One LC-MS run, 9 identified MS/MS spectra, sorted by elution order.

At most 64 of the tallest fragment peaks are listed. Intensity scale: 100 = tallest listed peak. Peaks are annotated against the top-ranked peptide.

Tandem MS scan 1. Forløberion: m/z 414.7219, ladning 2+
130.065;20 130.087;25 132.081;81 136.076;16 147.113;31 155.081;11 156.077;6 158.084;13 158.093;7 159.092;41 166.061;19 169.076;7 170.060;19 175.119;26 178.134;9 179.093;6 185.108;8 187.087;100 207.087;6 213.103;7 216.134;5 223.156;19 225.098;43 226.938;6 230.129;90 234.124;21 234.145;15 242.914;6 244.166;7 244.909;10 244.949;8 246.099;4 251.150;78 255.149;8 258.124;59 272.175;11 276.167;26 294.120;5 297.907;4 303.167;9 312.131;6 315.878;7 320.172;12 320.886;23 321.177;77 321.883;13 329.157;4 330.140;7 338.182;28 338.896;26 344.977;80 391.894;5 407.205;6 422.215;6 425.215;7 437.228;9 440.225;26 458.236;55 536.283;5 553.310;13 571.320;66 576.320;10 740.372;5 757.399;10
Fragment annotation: 147.113 -> y(1)+ +K; 234.145 -> y(2)+ +S; 321.177 -> y(3)+ +S; 458.236 -> y(4)+ +H; 571.320 -> y(5)+ +L; 757.399 -> y(6)+ +W; 258.124 -> b(2)+ +AW; 130.087 -> y(1)-NH3+; 216.134 -> y(2)-H2O+; 303.167 -> y(3)-H2O+; 440.225 -> y(4)-H2O+; 553.310 -> y(5)-H2O+; 740.372 -> y(6)-NH3+; 230.129 -> a(2)+; 294.120 -> internal-HSS-H2O; 312.131 -> internal-HSS; 320.172 -> internal-LHS-H2O; 338.182 -> internal-LHS; 425.215 -> internal-LHSS; 437.228 -> internal-WLH; 159.092 -> imm(W)
Best match: AWLHSSK - 99%
Bond coverage: 6 of 6

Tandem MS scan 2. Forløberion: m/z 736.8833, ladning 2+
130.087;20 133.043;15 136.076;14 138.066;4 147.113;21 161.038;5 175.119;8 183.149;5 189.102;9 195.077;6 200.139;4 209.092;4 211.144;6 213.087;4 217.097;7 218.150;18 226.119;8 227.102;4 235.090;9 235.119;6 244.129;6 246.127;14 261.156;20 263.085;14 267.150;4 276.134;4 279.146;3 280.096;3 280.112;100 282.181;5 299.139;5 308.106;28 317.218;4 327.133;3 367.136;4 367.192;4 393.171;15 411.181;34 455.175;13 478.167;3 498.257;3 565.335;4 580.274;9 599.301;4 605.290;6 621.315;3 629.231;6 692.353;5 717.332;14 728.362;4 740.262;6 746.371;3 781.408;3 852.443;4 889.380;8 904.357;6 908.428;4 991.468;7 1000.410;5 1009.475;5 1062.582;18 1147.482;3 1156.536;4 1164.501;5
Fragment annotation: 147.113 -> y(1)+ +K; 218.150 -> y(2)+ +A; 317.218 -> y(3)+ +V; 565.335 -> y(5)+ +TF; 781.408 -> y(7)+ +SE; 852.443 -> y(8)+ +A; 1062.582 -> y(10)+ +PL; 411.181 -> b(3)+ +C(+57.02)LH; 621.315 -> b(5)+ +PL; 692.353 -> b(6)+ +A; 908.428 -> b(8)+ +SE; 1009.475 -> b(9)+ +T; 1156.536 -> b(10)+ +F; 130.087 -> y(1)-NH3+; 200.139 -> y(2)-H2O+; 393.171 -> b(3)-H2O+; 991.468 -> b(9)-H2O+; 133.043 -> a(1)+; 246.127 -> a(2)+; 728.362 -> precursor-NH3++; 282.181 -> internal-PLA; 498.257 -> internal-PLASE; 599.301 -> internal-PLASET
Best match: C(+57.02)LHPLASETFVAK - 99%
Bond coverage: 8 of 12

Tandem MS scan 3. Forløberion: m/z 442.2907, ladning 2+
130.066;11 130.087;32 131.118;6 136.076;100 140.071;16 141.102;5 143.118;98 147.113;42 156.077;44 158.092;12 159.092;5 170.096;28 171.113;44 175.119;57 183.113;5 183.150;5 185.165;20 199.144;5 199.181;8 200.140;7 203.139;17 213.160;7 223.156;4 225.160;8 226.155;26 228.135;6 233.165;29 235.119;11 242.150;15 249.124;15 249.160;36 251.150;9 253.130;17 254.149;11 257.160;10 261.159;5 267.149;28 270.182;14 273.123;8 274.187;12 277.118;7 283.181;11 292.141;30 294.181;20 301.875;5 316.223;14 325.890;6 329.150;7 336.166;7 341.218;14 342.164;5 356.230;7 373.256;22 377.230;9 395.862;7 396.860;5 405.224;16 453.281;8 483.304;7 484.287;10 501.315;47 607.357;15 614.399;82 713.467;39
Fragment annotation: 175.119 -> y(1)+ +R; 274.187 -> y(2)+ +V; 373.256 -> y(3)+ +V; 501.315 -> y(4)+ +Q; 614.399 -> y(5)+ +L; 713.467 -> y(6)+ +V; 171.113 -> b(2)+ +GL; 270.182 -> b(3)+ +V; 158.092 -> y(1)-NH3+; 257.160 -> y(2)-NH3+; 356.230 -> y(3)-NH3+; 483.304 -> y(4)-H2O+; 484.287 -> y(4)-NH3+; 143.118 -> a(2)+; 341.218 -> internal-VLQ
Best match: GLVLQVVR - 99%
Bond coverage: 6 of 7

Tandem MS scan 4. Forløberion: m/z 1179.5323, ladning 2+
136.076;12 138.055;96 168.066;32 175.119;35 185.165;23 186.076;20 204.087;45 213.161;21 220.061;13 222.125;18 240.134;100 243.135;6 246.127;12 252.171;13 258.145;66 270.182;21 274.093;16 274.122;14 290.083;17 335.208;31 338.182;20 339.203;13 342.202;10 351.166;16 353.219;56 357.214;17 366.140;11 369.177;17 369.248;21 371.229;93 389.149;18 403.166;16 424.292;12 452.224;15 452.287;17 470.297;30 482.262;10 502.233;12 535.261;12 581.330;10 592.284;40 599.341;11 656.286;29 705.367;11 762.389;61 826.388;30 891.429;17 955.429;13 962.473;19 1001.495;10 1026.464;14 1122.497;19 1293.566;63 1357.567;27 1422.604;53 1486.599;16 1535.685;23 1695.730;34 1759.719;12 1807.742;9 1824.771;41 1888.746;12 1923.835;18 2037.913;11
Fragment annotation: 175.119 -> y(1)+ +R; 338.182 -> y(2)+ +Y; 452.224 -> y(3)+ +N; 656.286 -> y(5)+ +GM(+15.99); 826.388 -> y(7)+ +GL; 955.429 -> y(8)+ +E; 1026.464 -> y(9)+ +A; 1357.567 -> y(12)+ +GNC(+57.02); 1486.599 -> y(13)+ +E; 1759.719 -> y(15)+ +C(+57.02)L; 1888.746 -> y(16)+ +E; 258.145 -> b(2)+ +EK; 371.229 -> b(3)+ +L; 470.297 -> b(4)+ +V; 599.341 -> b(5)+ +E; 1001.495 -> b(8)+ +C(+57.02)LE; 535.261 -> y(4)-CH4SO+; 592.284 -> y(5)-CH4SO+; 705.367 -> y(6)-CH4SO+; 762.389 -> y(7)-CH4SO+; 891.429 -> y(8)-CH4SO+; 962.473 -> y(9)-CH4SO+; 1122.497 -> y(10)-CH4SO+; 1293.566 -> y(12)-CH4SO+; 1422.604 -> y(13)-CH4SO+; 1535.685 -> y(14)-CH4SO+; 1695.730 -> y(15)-CH4SO+; 1824.771 -> y(16)-CH4SO+; 1923.835 -> y(17)-CH4SO+; 240.134 -> b(2)-H2O+; 353.219 -> b(3)-H2O+; 452.287 -> b(4)-H2O+; 581.330 -> b(5)-H2O+; 342.202 -> internal-LVE; 389.149 -> internal-VEC(+57.02); 403.166 -> internal-EC(+57.02)L; 502.233 -> internal-LVEC(+57.02); 136.076 -> imm(Y)
Best match: EKLVEC(+57.02)LEGNC(+57.02)AEGLGM(+15.99)NYR - 99%
Bond coverage: 13 of 19

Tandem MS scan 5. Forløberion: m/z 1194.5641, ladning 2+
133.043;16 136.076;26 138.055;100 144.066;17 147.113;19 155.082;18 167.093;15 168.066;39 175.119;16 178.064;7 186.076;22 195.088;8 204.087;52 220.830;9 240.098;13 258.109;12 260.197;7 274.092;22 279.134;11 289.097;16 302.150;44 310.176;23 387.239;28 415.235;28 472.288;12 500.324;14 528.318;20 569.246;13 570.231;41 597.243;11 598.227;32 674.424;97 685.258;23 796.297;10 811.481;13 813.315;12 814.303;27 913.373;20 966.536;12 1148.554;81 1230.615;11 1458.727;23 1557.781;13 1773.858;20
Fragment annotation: 147.113 -> y(1)+ +K; 260.197 -> y(2)+ +L; 674.424 -> y(6)+; 811.481 -> y(7)+ +H; 1230.615 -> y(10)+ +C(+57.02)VC(+57.02); 1458.727 -> y(12)+ +VE; 1557.781 -> y(13)+ +V; 1773.858 -> y(15)+ +SE; 258.109 -> b(2)+ +QE; 240.098 -> b(2)-H2O+; 597.243 -> b(5)-H2O+; 598.227 -> b(5)-NH3+; 685.258 -> b(6)-NH3+; 813.315 -> b(7)-H2O+; 814.303 -> b(7)-NH3+; 913.373 -> b(8)-NH3+; 302.150 -> internal-PGF; 415.235 -> internal-PGFL; 528.318 -> internal-PGFLL; 133.043 -> imm(C(cam)); 136.076 -> imm(Y)
Best match: QEYGHSEVVEC(+57.02)VC(+57.02)HPGFLLK - 90%
Bond coverage: 9 of 19

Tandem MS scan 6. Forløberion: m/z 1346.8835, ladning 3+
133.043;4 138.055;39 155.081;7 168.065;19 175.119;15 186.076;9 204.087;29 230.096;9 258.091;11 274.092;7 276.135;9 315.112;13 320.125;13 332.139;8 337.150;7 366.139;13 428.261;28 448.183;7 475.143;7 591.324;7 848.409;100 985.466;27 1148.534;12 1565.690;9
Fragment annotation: 175.119 -> y(1)+ +R; 428.261 -> y(4)+ +PGV; 591.324 -> y(5)+ +Y; 848.409 -> y(7)+ +PC(+57.02); 985.466 -> y(8)+ +H; 1148.534 -> y(9)+ +Y; 1565.690 -> y(12)+ +EC(+57.02)K; 320.125 -> b(3)+ +DGF; 448.183 -> b(4)+ +Q; 155.081 -> internal-GP; 230.096 -> internal-PC(+57.02)-CO; 258.091 -> internal-PC(+57.02); 276.135 -> internal-FQ; 315.112 -> internal-C(+57.02)GP; 475.143 -> internal-C(+57.02)GPC(+57.02); 133.043 -> imm(C(cam))
Best match: DGFQC(+57.02)GPC(+57.02)PEGYTGNGVTC(+57.02)SDVDEC(+57.02)KYHPC(+57.02)YPGVR - 90%
Bond coverage: 9 of 34

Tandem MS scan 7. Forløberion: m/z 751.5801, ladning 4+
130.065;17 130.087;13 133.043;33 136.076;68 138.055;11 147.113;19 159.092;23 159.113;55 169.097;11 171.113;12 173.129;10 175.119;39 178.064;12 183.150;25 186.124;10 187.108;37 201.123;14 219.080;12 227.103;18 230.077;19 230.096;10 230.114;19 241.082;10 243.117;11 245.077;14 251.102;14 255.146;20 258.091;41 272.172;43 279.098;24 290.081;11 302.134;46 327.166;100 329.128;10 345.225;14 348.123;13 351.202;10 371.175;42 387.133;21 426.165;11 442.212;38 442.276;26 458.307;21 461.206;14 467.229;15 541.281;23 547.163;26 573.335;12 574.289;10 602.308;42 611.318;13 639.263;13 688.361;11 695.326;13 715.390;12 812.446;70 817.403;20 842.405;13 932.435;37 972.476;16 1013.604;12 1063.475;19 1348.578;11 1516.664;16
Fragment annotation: 175.119 -> y(1)+ +R; 272.172 -> y(2)+ +P; 442.276 -> y(4)+ +GL; 602.308 -> y(5)+ +C(+57.02); 715.390 -> y(6)+ +L; 812.446 -> y(7)+ +P; 972.476 -> y(8)+ +C(+57.02); 1348.578 -> y(11)+ +SC(+57.02)E; 1516.664 -> y(13)+ +PA; 187.108 -> b(2)+ +SV; 302.134 -> b(3)+ +D; 842.405 -> b(8)+; 255.146 -> y(2)-NH3+; 169.097 -> b(2)-H2O+; 159.113 -> a(2)+; 329.128 -> internal-C(+57.02)PA; 371.175 -> internal-PC(+57.02)I; 387.133 -> internal-PEC(+57.02); 442.212 -> internal-PC(+57.02)IA; 541.281 -> internal-PC(+57.02)IAV; 547.163 -> internal-PEC(+57.02)C(+57.02); 133.043 -> imm(C(cam))
Best match: SVDVPC(+57.02)IAVPEC(+57.02)C(+57.02)PASC(+57.02)EC(+57.02)PLC(+57.02)GLPR - 90%
Bond coverage: 12 of 25
Likely co-fragmented peptide: AM(+15.99)ELLQEEDLMDEDDIAVR [z=3] - 219.080 -> b(2)+; 345.225 -> y(3)+; 348.123 -> b(3)+; 458.307 -> y(4)+; 461.206 -> b(4)+; 573.335 -> y(5)+; 574.289 -> b(5)+; 688.361 -> y(6)+; 817.403 -> y(7)+; 932.435 -> y(8)+; 1063.475 -> y(9)+

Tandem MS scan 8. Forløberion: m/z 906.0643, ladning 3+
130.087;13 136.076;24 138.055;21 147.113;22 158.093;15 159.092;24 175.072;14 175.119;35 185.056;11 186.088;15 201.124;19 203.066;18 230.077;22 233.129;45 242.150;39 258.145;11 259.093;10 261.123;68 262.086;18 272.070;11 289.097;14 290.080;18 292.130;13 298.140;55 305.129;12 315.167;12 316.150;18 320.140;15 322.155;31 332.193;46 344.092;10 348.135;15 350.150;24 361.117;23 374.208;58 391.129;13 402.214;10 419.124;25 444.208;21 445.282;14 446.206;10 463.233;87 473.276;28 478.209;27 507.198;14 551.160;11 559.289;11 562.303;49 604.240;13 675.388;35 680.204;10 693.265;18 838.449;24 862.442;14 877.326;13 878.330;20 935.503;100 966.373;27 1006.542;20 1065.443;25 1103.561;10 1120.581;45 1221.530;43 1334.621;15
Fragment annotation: 147.113 -> y(1)+ +K; 332.193 -> y(3)+ +GQ; 463.233 -> y(4)+ +M; 562.303 -> y(5)+ +V; 675.388 -> y(6)+ +L; 838.449 -> y(7)+ +Y; 935.503 -> y(8)+ +P; 1006.542 -> y(9)+ +A; 1120.581 -> y(10)+ +N; 203.066 -> b(2)+ +DS; 316.150 -> b(3)+ +L; 444.208 -> b(4)+ +Q; 604.240 -> b(5)+ +C(+57.02); 130.087 -> y(1)-NH3+; 258.145 -> y(2)-NH3+; 315.167 -> y(3)-NH3+; 446.206 -> y(4)-NH3+; 1103.561 -> y(10)-NH3+; 185.056 -> b(2)-H2O+; 298.140 -> b(3)-H2O+; 175.072 -> a(2)+; 158.093 -> internal-NA-CO; 186.088 -> internal-NA; 201.124 -> internal-SL; 230.077 -> internal-ND; 233.129 -> internal-PY-CO; 242.150 -> internal-LQ; 259.093 -> internal-EE; 261.123 -> internal-PY; 262.086 -> internal-C(+57.02)T; 272.070 -> internal-C(+57.02)E-H2O; 289.097 -> internal-QC(+57.02); 290.080 -> internal-C(+57.02)E; 361.117 -> internal-MND; 374.208 -> internal-PYL; 391.129 -> internal-TC(+57.02)E; 419.124 -> internal-C(+57.02)EE; 473.276 -> internal-PYLV; 551.160 -> internal-C(+57.02)TC(+57.02)E; 136.076 -> imm(Y)
Best match: DSLQC(+57.02)TC(+57.02)EEMNDINAPYLVMGQK - 99%
Bond coverage: 13 of 22
Likely co-fragmented peptide: WYQIGVVSWGEGC(+57.02)DR [z=2] - 175.119 -> y(1)+; 350.150 -> b(2)+; 478.209 -> b(3)+; 507.198 -> y(4)+; 693.265 -> y(6)+; 966.373 -> y(8)+; 1065.443 -> y(9)+; 1221.530 -> y(11)+; 1334.621 -> y(12)+

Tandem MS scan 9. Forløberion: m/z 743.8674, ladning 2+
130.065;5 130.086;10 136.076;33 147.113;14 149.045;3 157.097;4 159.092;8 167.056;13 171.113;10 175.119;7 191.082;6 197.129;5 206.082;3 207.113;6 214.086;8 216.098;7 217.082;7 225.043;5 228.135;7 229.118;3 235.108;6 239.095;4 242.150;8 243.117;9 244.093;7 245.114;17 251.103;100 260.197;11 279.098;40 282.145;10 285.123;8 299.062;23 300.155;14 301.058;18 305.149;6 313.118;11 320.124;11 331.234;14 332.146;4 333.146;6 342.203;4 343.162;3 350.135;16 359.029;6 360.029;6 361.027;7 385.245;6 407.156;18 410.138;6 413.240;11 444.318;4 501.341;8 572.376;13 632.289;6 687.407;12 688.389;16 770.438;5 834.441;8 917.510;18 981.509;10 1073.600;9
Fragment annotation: 147.113 -> y(1)+ +K; 260.197 -> y(2)+ +L; 331.234 -> y(3)+ +A; 444.318 -> y(4)+ +L; 501.341 -> y(5)+ +G; 572.376 -> y(6)+ +A; 687.407 -> y(7)+ +D; 834.441 -> y(8)+ +M(+15.99); 981.509 -> y(9)+ +F; 279.098 -> b(2)+ +DY; 350.135 -> b(3)+ +A; 407.156 -> b(4)+ +G; 130.086 -> y(1)-NH3+; 770.438 -> y(8)-CH4SO+; 917.510 -> y(9)-CH4SO+; 1073.600 -> y(11)-CH4SO+; 251.103 -> a(2)+; 157.097 -> internal-GV; 171.113 -> internal-GL; 207.113 -> internal-YA-CO; 228.135 -> internal-AGV; 235.108 -> internal-YA; 242.150 -> internal-AGL; 244.093 -> internal-DAG; 410.138 -> internal-FM(+15.99)D; 136.076 -> imm(Y)
Best match: DYAGVFM(+15.99)DAGLALK - 99%
Bond coverage: 12 of 13

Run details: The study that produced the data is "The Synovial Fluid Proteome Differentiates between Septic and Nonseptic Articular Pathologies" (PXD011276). The sample was sourced from Equus caballus. Recorded for this sample: material: synovial fluid; health: osteoarthritis; extract: ProteoMiner low-abundance protein enrichment, on-bead tryptic digest. The protein sample was treated with trypsin for digestion. Instrument | Q Exactive.